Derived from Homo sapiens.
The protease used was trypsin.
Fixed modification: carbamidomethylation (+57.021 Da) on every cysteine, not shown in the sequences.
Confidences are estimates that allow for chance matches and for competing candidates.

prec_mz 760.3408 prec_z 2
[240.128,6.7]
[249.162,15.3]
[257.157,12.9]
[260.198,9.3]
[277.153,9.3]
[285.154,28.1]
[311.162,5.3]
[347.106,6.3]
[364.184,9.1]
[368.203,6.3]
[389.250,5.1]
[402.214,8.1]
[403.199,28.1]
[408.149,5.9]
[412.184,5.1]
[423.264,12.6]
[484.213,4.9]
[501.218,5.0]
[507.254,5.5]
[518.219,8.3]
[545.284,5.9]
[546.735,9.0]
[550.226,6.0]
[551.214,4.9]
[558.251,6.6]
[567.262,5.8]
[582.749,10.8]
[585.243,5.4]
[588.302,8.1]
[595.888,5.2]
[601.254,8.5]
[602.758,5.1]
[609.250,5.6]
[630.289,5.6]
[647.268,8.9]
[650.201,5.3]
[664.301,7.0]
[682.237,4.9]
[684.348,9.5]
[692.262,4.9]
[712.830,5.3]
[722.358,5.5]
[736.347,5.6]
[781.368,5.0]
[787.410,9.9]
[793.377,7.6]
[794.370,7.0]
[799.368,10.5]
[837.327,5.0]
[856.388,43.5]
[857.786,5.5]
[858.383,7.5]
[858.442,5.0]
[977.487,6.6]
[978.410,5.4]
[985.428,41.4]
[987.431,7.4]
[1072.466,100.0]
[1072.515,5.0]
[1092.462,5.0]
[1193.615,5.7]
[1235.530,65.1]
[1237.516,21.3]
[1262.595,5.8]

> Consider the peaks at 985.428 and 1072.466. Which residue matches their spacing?
The gap amounts to 87.038; the matching residue is serine (S) at residue mass 87.032.

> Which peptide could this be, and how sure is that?
* GNLYSEGDCTYLK | 0.99

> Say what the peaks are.
mz,ion
1072.466,y9
1235.530,y10
856.388,y7
985.428,y8
285.154,b3
257.157,a3
423.264,y3
799.368,y6
684.348,y5
260.198,y2
647.268,b6-NH3
518.219,b5-NH3
664.301,b6
609.250,y10-H2O²⁺
781.368,y6-H2O
484.213,y8-H2O²⁺